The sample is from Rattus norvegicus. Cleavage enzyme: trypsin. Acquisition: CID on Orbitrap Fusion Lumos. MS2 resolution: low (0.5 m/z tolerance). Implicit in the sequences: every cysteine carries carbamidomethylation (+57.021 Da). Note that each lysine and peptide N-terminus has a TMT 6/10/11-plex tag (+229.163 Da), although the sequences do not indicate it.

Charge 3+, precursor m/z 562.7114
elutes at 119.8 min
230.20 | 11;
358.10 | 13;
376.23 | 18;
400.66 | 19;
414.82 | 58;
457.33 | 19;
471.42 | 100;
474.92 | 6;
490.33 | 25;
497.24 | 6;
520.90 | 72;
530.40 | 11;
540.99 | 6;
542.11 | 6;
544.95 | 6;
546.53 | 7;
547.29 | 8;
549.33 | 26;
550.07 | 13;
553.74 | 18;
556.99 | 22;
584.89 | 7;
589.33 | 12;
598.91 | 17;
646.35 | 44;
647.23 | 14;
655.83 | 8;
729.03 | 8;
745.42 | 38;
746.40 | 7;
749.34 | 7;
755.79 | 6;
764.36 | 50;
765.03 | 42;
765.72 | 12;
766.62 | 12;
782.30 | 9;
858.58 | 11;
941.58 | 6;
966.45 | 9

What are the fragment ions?
358.10 is b2(2+) or y1-H2O, 376.23 is y1, 414.82 is b3(2+), 471.42 is b4(2+), 490.33 is y2, 520.90 is b5(2+), 549.33 is b6(2+), 556.99 is prec-H2O(3+), 589.33 is y3, 598.91 is b7(2+), 646.35 is y4, 647.23 is y4 iso1, 655.83 is b8(2+), 745.42 is y5, 746.40 is y5 iso1, 858.58 is y6, 941.58 is b4

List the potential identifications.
{"KQLIVGVNK": 0.99}

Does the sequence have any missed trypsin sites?
1; cleavage was missed after K1.

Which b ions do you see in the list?
b3, b4, b5, b6, b7 and b8.

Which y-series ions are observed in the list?
y1, y2, y3, y4, y5 and y6.

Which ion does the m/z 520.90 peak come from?
The signal at m/z 520.90 is annotated b5(2+): the first 5 residues (KQLIV), charge 2+.